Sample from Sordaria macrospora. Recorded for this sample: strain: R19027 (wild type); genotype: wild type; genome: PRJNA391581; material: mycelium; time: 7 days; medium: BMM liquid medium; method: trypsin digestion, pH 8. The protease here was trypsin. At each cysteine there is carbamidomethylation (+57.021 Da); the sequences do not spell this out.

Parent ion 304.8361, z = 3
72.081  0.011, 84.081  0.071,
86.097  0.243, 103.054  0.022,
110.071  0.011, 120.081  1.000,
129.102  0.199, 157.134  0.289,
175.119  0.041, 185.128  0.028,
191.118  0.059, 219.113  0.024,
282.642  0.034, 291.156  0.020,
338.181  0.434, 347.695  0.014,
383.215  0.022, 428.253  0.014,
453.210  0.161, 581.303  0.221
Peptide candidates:
1. FAIKDYR - 99%
Formula: C43H65N11O11
Calculated monoisotopic mass: 911.4865 Da
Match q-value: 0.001
Source protein: AAA+ ATPase domain-containing protein (SMACR_00315, A0A8S9A1C7)
Neutral mass: 911.486 Da
Fragment assignments: 120.08 [imm(F)] | 338.18 [y2] | 157.13 [int. AI-28] | 86.10 [imm(L/I)] | 581.30 [y4] | 453.21 [y3] | 84.08 [imm(K-17)] | 191.12 [a2] | 175.12 [y1] | 282.64 [y4-17^2] | 185.13 [int. AI] | 219.11 [b2] | 383.22 [y6^2] | 291.16 [y4^2] | 347.70 [y5^2] | 428.25 [int. AIKD]